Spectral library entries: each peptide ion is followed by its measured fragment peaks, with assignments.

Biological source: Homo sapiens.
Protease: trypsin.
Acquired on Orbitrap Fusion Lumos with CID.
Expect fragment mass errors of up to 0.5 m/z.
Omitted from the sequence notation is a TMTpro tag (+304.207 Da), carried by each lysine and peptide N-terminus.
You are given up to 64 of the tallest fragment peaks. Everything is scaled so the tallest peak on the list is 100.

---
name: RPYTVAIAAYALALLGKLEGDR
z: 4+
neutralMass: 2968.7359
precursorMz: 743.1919
mass: [347.30,451.43,452.44,461.53,497.15,522.26,539.77,540.42,552.49,553.47,554.16,578.69,589.23,590.29,596.68,603.55,624.53,625.20,652.95,653.58,688.53,689.23,692.25,706.27,707.22,716.82,725.54,727.54,731.62,732.61,780.51,781.12,796.73,798.02,798.75,833.84,834.69,861.98,862.66,889.84,890.79,897.40,898.15,904.58,914.74,923.66,924.61,931.94,933.27,934.12,937.63,938.29,939.01,939.78,946.89,947.88,948.87,975.75,989.89,992.63,1036.71,1078.62,1079.67,1255.78]
I: [9,16,7,6,22,10,14,7,12,22,12,12,66,6,11,6,54,49,9,8,13,15,11,69,12,7,10,6,23,25,11,16,10,18,33,64,14,8,28,21,27,9,21,9,10,7,8,7,31,11,66,13,100,58,17,9,8,9,9,7,6,12,7,7]
ion: ["y3",null,null,null,"y11+++ or b6++",null,"y7++",null,null,"b7++",null,null,"y5","y5 13C",null,null,"b9++",null,"y9++",null,"y10++",null,null,"b10++",null,"y18+++",null,null,null,"b11-H2O++","y12++",null,null,"b12++",null,"b13++",null,"y13++",null,null,null,"y14++",null,"b5-NH3",null,null,null,null,"y15++",null,"b15-H2O++",null,null,null,"b15++",null,null,null,"y16++","b6",null,"y7","y7 13C",null]
Probability: 99%

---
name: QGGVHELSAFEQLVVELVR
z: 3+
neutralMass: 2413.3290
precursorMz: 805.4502
mass: [392.34,451.39,456.87,513.43,516.43,548.01,557.01,564.51,583.47,592.55,615.48,635.41,646.46,652.15,666.05,680.52,714.51,718.56,730.59,747.71,761.31,772.50,777.42,779.82,780.81,783.43,785.65,787.65,789.72,790.73,793.67,794.67,796.26,827.60,841.33,851.15,861.50,866.03,886.85,894.08,900.42,901.05,913.26,926.10,938.64,950.21,955.58,982.38,983.38,1002.64,1014.57,1015.28,1020.24,1021.13,1071.31,1076.83,1084.65,1085.73,1120.48,1121.21,1231.68,1232.64,1302.73,1389.76]
I: [19,37,69,50,23,46,29,19,69,27,34,16,25,15,22,18,39,15,52,17,17,18,19,15,18,15,15,14,19,18,20,52,14,23,24,69,13,40,14,24,36,22,24,14,15,38,26,15,13,12,17,24,100,19,22,42,34,18,15,19,36,19,16,25]
ion: ["b5++",null,"b6++","b7++","y4",null,"b8++",null,"b9-H2O++","b9++","y5",null,"b4","y11++","b10++",null,"y6",null,"b11++",null,null,null,null,null,null,"b5","b12-H2O++",null,null,null,null,"b12++",null,"y7",null,"b13++",null,null,null,null,"b14++",null,null,null,null,"b15++","y8",null,null,null,"b16++",null,null,null,"b17++",null,"y9","y9 13C",null,null,"y10","y10 13C","y11","y12"]
Probability: 99%

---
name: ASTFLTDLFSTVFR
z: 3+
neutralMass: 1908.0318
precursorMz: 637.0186
mass: [249.08,263.13,322.22,393.15,411.18,412.87,415.18,421.34,440.83,451.30,452.32,454.27,454.90,463.30,471.18,489.18,508.45,511.87,520.83,522.39,523.47,537.72,564.43,565.38,568.39,573.49,577.40,579.71,580.52,589.28,591.38,599.63,601.31,602.28,604.00,607.41,609.36,610.48,612.58,617.16,619.27,620.25,621.34,622.40,623.44,625.18,626.52,627.97,628.92,650.99,694.48,695.30,703.62,711.44,736.03,738.44,756.35,757.40,785.52,794.59,824.59,868.11,869.48,1040.52]
I: [11,9,25,9,16,37,15,23,26,41,11,20,9,28,18,53,9,33,28,31,14,17,11,12,14,13,92,18,12,12,13,9,23,14,14,14,59,17,11,56,100,20,13,11,12,81,15,36,11,55,26,10,17,21,37,9,69,19,92,12,15,31,13,23]
ion: [null,null,"y2",null,null,null,null,"y3",null,null,null,null,null,"b2",null,null,null,"b7-H2O++","b7++","y4","y4 13C",null,"b3",null,"b8-H2O++",null,"b8++",null,null,null,null,null,null,null,null,null,"y5","y5 13C",null,null,null,null,null,null,null,null,null,null,null,"b9++","b10++",null,null,"b4","b11-H2O++","y6-H2O","y6","y6 13C","b12-H2O++","b12++","b5","b13++","y7","b7"]
Probability: 99%

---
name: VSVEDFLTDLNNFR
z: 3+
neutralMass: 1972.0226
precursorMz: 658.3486
mass: [322.20,418.05,436.30,451.34,488.43,491.52,538.47,545.64,548.11,549.05,550.30,551.36,561.62,564.46,573.92,589.71,590.47,591.50,598.27,598.97,602.36,605.28,609.45,625.80,627.46,630.43,637.72,638.82,639.88,641.12,643.27,644.22,645.24,646.13,647.08,648.44,649.73,683.91,703.71,706.28,713.00,719.54,758.03,761.50,762.63,763.27,778.42,779.42,783.28,818.40,826.20,827.12,828.21,834.51,835.51,862.43,863.48,877.78,879.46,880.42,881.48,900.60,981.50,982.52]
I: [12,9,11,33,8,60,13,7,86,11,31,17,16,8,14,30,11,11,36,35,8,9,9,9,17,9,22,9,8,24,9,9,8,7,100,10,17,18,8,8,21,32,45,7,13,12,22,19,10,7,9,36,9,34,20,8,7,14,33,31,7,28,19,19]
ion: ["y2",null,"y3",null,null,"b6++ or b2",null,null,"b7++",null,"y4",null,null,null,null,null,null,null,"b8++",null,null,null,null,null,null,null,null,null,null,null,null,null,null,null,"b9-H2O++",null,null,null,null,null,null,"b4",null,null,null,null,"y6",null,null,null,null,null,null,"b5","b5 13C","y7-NH3",null,null,"y7",null,null,null,"b6",null]
Probability: 99%

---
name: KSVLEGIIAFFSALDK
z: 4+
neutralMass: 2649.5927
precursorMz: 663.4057
mass: [364.29,387.30,388.36,435.33,446.30,450.42,451.45,452.42,483.99,507.70,534.32,548.49,549.53,556.77,564.50,565.59,566.51,567.43,568.42,583.87,605.85,612.05,625.14,628.80,630.32,634.77,643.35,645.46,646.47,652.49,654.74,668.41,669.06,678.62,679.53,680.49,681.43,690.01,696.29,704.41,716.21,725.22,726.21,728.61,732.23,734.58,750.55,751.55,752.41,760.47,761.15,819.63,834.03,834.77,837.56,838.50,907.83,908.63,942.48,951.39,977.84,978.63,986.89,987.68]
I: [2,1,4,1,2,1,24,5,11,36,2,6,2,56,2,3,55,13,2,1,58,1,1,38,2,19,2,2,3,100,3,3,3,1,19,7,2,2,70,1,2,11,3,2,1,6,4,2,2,15,21,1,11,21,3,1,7,3,4,2,3,1,4,2]
ion: [null,null,null,null,null,null,"y1","y1 13C",null,null,null,"y2-H2O","y2-H2O 13C",null,null,null,"y2","y2 13C",null,null,null,null,null,null,null,null,null,null,null,null,null,null,null,null,"y3","y3 13C",null,null,null,null,null,"b8++",null,null,null,null,"y4","y4 13C",null,"b9++",null,null,"b10++",null,"y5","y5 13C","b11++",null,null,null,null,null,"b13++",null]
Probability: 99%